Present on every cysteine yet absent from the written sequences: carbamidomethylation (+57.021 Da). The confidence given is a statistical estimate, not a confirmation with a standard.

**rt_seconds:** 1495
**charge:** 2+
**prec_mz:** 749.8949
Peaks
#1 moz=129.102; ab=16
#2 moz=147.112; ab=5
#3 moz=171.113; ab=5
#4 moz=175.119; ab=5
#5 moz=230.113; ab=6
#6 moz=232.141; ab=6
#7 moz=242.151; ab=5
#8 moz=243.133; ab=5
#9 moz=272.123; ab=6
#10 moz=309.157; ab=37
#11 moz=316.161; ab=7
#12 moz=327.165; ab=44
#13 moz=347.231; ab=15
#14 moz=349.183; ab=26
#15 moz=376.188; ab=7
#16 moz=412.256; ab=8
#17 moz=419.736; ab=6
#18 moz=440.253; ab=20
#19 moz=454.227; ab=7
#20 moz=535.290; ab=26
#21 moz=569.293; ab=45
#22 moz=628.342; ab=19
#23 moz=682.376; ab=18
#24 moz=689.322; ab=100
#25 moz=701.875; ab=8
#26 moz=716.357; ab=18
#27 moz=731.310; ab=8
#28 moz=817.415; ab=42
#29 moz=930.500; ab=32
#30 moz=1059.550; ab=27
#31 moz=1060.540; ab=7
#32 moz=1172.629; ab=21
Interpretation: PTQLEIKPGADSSR [99%]
Modifications: none; Chemical formula: C63H107N19O23; Theoretical neutral mass: 1497.7787 Da; Error: -2.3 ppm; Bonds covered: 7 of 13; Protein: DNA-directed RNA polymerase subunit alpha (rpoA, A1B052); Residues: 12-25; Taxon: Paracoccus denitrificans
Explained peaks:
y_1	175.119
y_3	349.183
y_7	689.322
y_8	817.415
y_9	930.500
y_10	1059.550
y_11	1172.629
b_3	327.165
b_4	440.253
b_5	569.293
b_6	682.376
b_3-H2O	309.157
a_2	171.113
a_4	412.256
int. TQ	230.113
int. QL	242.151
int. LE	243.133

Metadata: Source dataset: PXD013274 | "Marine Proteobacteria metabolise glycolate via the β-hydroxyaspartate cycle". The sample derives from Paracoccus denitrificans PD1222. The study asks how marine Proteobacteria assimilate glyoxylate derived from glycolate, and proposes the β-hydroxyaspartate cycle. The proteome of Paracoccus denitrificans grown on glycolate was compared with growth on succinate, with four replicate cultures per carbon source. Recorded for this sample: strain: PD1222; material: cells; time: mid-exponential phase; extract: SDS lysate, tryptic peptides (SP3). Proteins were digested with trypsin. The instrument used was Q Exactive.